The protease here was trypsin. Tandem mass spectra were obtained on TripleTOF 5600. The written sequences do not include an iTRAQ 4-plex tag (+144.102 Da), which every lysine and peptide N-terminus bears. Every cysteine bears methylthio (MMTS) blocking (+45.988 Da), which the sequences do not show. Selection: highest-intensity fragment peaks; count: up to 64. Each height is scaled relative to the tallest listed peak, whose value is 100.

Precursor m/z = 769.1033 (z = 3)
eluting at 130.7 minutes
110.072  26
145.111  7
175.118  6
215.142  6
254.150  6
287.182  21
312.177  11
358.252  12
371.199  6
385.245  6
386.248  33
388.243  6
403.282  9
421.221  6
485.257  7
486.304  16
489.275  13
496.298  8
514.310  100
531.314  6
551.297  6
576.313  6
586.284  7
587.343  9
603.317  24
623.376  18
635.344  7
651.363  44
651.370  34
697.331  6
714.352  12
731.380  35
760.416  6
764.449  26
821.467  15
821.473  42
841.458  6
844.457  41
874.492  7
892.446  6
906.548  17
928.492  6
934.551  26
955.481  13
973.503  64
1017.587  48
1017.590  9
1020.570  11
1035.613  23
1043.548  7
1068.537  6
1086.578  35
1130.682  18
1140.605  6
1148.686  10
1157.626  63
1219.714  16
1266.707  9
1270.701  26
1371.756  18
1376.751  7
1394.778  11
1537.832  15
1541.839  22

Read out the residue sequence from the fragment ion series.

The precursor has m/z 769.1033 and charge 3+, which gives a neutral mass of 2304.288 Da.

Beginning at water plus a proton (19.018), read the y ions from the C-terminus:
y1 175.118: +156.100 = R
y? 489.275: +314.157 = tentatively Q + W, order unknown
y? 603.317: +114.042 = N
y? 731.380: +128.063 = Q
y? 844.457: +113.077 = L/I
y? 973.503: +129.046 = E
y? 1086.578: +113.075 = L/I
y? 1157.626: +71.048 = A
y? 1270.701: +113.075 = L/I
y? 1371.756: +101.055 = T
Remaining mass between the last y ion and MH+: 933.54 = a stretch that the mass alone does not identify

For the b series, read from the N-terminus and start from a proton (1.007):
b2 287.182: +286.175 = maybe A + A, after taking off the terminal +144.10
b3 386.248: +99.066 = V
b4 514.310: +128.062 = Q
b5 651.370: +137.060 = H
b6 764.449: +113.079 = L/I
b7 821.473: +57.024 = G
b8 934.551: +113.078 = L/I
b9 1035.613: +101.062 = T
b10 1148.686: +113.073 = L/I
b11 1219.714: +71.028 = A

From these steps alone: [286.175]VQHLGLTLALELQN[314.157]R. L stands for leucine or isoleucine, which have the same mass.

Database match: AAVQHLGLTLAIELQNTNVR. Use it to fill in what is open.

- [iTRAQ4plex]-AA: calculated 286.176, observed 286.175
- TNV: calculated 314.159, observed 314.157
The peptide's calculated mass is 2304.304 Da.

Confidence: 0.99
Assignments:
m/z 110.072: immonium H
m/z 175.118: y1
m/z 287.182: b2
m/z 358.252: a3
m/z 371.199: y3-NH3
m/z 385.245: int(LGLT)
m/z 386.248: b3
m/z 489.275: y4
m/z 496.298: b4-H2O
m/z 514.310: b4
m/z 586.284: y5-NH3
m/z 603.317: y5
m/z 623.376: a5
m/z 651.370: b5
m/z 714.352: y6-NH3
m/z 731.380: y6
m/z 764.449: b6
m/z 821.473: b7
m/z 844.457: y7
m/z 934.551: b8
m/z 955.481: y8-H2O
m/z 973.503: y8
m/z 1017.590: b9-H2O
m/z 1035.613: b9
m/z 1086.578: y9
m/z 1130.682: b10-H2O
m/z 1140.605: y10-NH3
m/z 1148.686: b10
m/z 1157.626: y10
m/z 1219.714: b11
m/z 1270.701: y11
m/z 1371.756: y12
m/z 1541.839: y14